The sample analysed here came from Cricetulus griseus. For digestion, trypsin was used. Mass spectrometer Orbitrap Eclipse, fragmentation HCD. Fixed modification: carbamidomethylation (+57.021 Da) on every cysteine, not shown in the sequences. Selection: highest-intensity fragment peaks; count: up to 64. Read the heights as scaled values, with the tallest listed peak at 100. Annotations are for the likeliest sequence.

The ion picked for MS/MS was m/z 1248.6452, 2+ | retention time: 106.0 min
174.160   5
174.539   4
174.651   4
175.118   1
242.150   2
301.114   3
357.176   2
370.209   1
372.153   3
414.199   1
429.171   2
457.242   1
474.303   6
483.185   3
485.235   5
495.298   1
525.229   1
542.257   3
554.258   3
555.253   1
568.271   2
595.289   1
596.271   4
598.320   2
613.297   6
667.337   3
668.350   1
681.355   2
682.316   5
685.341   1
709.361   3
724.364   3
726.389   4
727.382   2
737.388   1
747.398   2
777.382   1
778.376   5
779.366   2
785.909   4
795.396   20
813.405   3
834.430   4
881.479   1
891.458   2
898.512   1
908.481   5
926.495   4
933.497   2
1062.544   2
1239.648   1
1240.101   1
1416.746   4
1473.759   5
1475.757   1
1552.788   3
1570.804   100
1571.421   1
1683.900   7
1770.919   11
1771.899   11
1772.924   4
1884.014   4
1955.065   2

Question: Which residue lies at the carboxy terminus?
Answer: Arginine (R).

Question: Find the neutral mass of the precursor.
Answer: Evaluating 2 × (m/z − 1.00728) gives 2495.276 Da.

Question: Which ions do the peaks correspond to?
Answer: y1 = 175.118, b2 = 242.150, internal QDG = 301.114, b3 = 357.176, internal GQAL = 370.209, internal DGQA = 372.153, b4 = 414.199, internal QDGQ = 429.171, y4 = 474.303, b5-NH3 = 525.229, b5 = 542.257, b6-H2O = 595.289, b6-NH3 = 596.271, b6 = 613.297, b7-NH3 = 709.361, b7 = 726.389, y15++ = 737.388, y7 = 747.398, y16-NH3++ = 777.382, y16++ = 785.909, b8-H2O = 795.396, b8 = 813.405, y8 = 834.430, b9-H2O = 908.481, b9 = 926.495, y9 = 933.497, y10 = 1062.544, precursor-H2O++ = 1239.648, y14 = 1416.746, y15 = 1473.759, y16-H2O = 1552.788, y16 = 1570.804, y17 = 1683.900, y18 = 1770.919, y19 = 1884.014, y20 = 1955.065

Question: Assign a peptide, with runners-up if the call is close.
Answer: LQDGQALSIPGPGSLEVSGTDSIVR [confident, 99%]

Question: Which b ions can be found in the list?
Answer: b2, b3, b4, b5, b6, b7, b8 and b9.

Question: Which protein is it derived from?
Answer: Monofunctional C1-tetrahydrofolate synthase, mitochondrial (Mthfd1l, G3GU10), residues 49 to 73.